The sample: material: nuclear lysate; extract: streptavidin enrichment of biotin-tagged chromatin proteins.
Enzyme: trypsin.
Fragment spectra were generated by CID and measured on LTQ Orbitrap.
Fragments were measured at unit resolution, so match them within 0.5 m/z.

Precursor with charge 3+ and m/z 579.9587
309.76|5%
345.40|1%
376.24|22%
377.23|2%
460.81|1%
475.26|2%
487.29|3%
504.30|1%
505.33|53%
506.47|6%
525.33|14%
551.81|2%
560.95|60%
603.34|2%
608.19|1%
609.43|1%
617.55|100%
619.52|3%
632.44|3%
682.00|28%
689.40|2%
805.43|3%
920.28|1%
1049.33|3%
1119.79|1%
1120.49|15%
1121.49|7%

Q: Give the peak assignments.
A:
  376.24 y1
  505.33 y2
  309.76 y3++
  689.40 y4
  805.43 b5
  1049.33 b7
  525.33 b7++
  1120.49 b8
  560.95 b8++
  617.55 b9++
  682.00 b10++
  487.29 y2-H2O
  377.23 y1 M+1
  506.47 y2 M+1
  1121.49 b8 M+1

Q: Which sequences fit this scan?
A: (tmt)-AEEDMDEAIEK(tmt)
Certainty: 99%

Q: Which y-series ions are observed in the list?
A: y1, y2, y3 and y4.

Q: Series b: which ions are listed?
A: b5, b7, b8, b9 and b10.

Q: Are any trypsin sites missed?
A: Zero.